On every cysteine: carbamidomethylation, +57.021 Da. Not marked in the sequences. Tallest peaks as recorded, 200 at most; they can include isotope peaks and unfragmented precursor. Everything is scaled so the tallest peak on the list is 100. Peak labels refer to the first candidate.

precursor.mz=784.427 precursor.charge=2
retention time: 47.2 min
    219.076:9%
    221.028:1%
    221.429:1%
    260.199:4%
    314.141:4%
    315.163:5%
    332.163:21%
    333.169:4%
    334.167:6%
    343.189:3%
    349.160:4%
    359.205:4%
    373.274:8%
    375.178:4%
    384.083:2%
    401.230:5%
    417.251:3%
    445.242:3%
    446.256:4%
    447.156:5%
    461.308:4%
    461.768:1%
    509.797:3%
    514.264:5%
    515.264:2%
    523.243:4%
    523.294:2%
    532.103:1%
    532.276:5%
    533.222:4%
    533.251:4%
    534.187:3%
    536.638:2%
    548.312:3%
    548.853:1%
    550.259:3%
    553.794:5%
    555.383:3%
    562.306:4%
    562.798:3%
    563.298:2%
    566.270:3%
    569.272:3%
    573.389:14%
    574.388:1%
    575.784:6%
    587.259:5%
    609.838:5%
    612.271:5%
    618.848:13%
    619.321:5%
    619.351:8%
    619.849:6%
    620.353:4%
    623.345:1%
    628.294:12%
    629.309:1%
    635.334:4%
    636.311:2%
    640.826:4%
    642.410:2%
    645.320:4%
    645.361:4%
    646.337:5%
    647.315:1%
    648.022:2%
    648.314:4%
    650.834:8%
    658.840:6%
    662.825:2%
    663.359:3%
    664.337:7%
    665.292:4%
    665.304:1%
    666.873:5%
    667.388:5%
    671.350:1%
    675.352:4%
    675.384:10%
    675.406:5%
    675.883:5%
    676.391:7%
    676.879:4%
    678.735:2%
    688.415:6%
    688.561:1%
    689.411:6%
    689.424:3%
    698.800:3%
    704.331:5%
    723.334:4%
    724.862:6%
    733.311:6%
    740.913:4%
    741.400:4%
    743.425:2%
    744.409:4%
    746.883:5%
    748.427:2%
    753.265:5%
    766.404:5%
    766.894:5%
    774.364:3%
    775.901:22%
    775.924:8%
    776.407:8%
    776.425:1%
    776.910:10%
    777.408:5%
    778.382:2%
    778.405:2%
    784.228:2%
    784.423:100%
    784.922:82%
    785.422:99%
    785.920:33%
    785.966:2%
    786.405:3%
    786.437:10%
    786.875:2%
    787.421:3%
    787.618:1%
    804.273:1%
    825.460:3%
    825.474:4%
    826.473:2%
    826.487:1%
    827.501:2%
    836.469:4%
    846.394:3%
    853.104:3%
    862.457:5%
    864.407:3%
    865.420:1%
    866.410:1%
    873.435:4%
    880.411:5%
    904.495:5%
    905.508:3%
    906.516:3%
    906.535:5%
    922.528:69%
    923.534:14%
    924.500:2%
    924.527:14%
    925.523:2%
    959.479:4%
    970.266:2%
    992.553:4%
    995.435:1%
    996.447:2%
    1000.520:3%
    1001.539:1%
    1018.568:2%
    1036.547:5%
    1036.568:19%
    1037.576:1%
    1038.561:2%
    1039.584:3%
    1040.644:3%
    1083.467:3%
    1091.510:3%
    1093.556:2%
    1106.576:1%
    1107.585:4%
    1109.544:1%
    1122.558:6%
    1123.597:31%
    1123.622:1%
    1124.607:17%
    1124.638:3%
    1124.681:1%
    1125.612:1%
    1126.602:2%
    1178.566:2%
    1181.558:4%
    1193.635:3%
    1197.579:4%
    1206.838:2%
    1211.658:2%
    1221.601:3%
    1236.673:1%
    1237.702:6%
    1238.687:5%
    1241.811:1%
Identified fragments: 219.076 b2; 260.199 y2; 315.163 internal-LSN; 332.163 b3; 333.169 b3+i; 349.160 internal-NPH; 373.274 y3; 417.251 a4; 445.242 b4; 461.768 y8(2+); 514.264 b5-H2O; 515.264 b5-H2O+i; 532.276 b5; 550.259 internal-PHDLS; 553.794 y10-NH3(2+); 555.383 y5-H2O; 562.306 y10(2+); 573.389 y5; 574.388 y5+i; 609.838 y11-H2O(2+); 618.848 y11(2+); 619.351 y11(2+)+i; 619.849 y11(2+)+2i; 620.353 y11(2+)+3i; 628.294 b6-H2O; 666.873 y12-NH3(2+); 675.384 y12(2+); 675.883 y12(2+)+i; 688.415 y6; 689.424 y6+i; 740.913 y13(2+); 775.924 precursor-NH3(2+); 776.425 precursor-NH3(2+)+i; 784.423 precursor(2+); 784.922 precursor(2+)+i; 785.422 precursor(2+)+2i; 785.920 precursor(2+)+3i; 825.474 y7; 826.473 y7+i; 880.411 b8; 922.528 y8; 923.534 y8+i; 995.435 b9; 1018.568 y9-H2O; 1036.568 y9; 1037.576 y9+i; 1091.510 b10-NH3; 1106.576 y10-NH3; 1123.597 y10; 1124.607 y10+i; 1125.612 y10+2i; 1236.673 y11
Peptide call: SMLLSNPHDLSLLK
How sure: high
Modified residues: none
Elemental formula: C69H118N18O21S
Share of listed intensity explained: 59%
Bond coverage: 11 of 13
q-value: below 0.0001
Order not shown by the fragments: L10-S11, L13-K14

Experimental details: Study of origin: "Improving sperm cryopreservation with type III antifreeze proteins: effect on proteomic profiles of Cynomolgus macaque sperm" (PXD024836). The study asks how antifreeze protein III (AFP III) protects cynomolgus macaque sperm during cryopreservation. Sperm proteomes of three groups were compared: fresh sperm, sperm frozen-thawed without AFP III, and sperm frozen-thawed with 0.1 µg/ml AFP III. Experimental condition: organism: Macaca fascicularis; material: sperm. Digestion: trypsin. For these measurements the instrument was timsTOF Pro.